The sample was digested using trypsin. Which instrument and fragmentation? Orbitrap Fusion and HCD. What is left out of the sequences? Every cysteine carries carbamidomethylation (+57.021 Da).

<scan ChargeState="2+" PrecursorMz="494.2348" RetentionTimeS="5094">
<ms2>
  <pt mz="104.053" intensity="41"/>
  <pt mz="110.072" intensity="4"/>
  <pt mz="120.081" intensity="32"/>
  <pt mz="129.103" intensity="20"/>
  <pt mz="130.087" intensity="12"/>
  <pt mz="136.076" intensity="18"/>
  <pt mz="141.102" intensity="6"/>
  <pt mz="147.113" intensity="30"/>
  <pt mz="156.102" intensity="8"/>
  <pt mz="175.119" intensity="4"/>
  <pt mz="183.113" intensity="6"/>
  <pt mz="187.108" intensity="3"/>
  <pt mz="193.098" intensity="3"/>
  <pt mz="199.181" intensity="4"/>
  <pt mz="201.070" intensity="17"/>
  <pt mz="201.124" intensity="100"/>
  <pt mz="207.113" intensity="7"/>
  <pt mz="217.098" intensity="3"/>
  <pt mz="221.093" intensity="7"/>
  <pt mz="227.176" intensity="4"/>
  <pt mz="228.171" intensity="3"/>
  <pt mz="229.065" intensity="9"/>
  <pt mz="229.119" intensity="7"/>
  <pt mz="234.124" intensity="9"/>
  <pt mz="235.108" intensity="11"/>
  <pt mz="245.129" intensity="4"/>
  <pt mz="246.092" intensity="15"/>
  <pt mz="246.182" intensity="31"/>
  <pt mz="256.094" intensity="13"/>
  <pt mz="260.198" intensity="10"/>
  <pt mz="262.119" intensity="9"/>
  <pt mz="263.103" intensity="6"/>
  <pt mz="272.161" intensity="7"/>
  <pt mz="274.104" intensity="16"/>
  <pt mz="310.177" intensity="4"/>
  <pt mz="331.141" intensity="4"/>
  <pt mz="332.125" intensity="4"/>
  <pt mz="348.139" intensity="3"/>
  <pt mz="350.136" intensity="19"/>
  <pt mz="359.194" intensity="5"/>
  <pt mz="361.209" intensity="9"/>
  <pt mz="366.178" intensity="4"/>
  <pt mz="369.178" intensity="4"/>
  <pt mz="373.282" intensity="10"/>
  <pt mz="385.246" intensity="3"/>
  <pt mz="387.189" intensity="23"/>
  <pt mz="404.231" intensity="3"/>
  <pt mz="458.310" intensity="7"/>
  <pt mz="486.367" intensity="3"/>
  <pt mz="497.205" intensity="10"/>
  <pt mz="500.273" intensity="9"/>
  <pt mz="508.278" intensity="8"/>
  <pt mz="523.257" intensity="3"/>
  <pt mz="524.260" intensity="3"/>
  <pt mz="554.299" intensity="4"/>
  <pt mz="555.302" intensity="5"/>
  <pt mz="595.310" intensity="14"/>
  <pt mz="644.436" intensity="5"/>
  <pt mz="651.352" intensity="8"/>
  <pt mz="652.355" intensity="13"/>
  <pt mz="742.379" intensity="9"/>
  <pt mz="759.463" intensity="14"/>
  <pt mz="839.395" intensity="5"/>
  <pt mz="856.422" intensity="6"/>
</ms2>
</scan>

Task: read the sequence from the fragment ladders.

Neutral precursor mass: 986.455 Da, from m/z 494.2348 at charge 2+.

Reading from the C-terminal end, the y series starts at water plus a proton (19.018):
y1 147.113: +128.095 = K
y2 246.182: +99.069 = V
y3 361.209: +115.027 = D
y4 508.278: +147.069 = F
y5 595.310: +87.032 = S
y6 742.379: +147.069 = F
y7 856.422: +114.043 = N
How far from the last y ion to MH+? 131.04 = M

Match: MNFSFDVK, calculated mass 986.453 Da.

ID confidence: 0.99
Interpreted peaks: {"y1": 147.11, "y2": 246.18, "y3": 361.21, "y4": 508.28, "y5": 595.31, "y6": 742.38, "y7": 856.42, "b2": 246.09, "y1-H2O": 129.10, "y1-NH3": 130.09, "y2-H2O": 228.17, "y7-NH3": 839.40, "b2-NH3": 229.07, "int. SFD-H2O": 332.13, "int. SFD": 350.14, "int. FSFD": 497.21, "imm M": 104.05, "imm F": 120.08}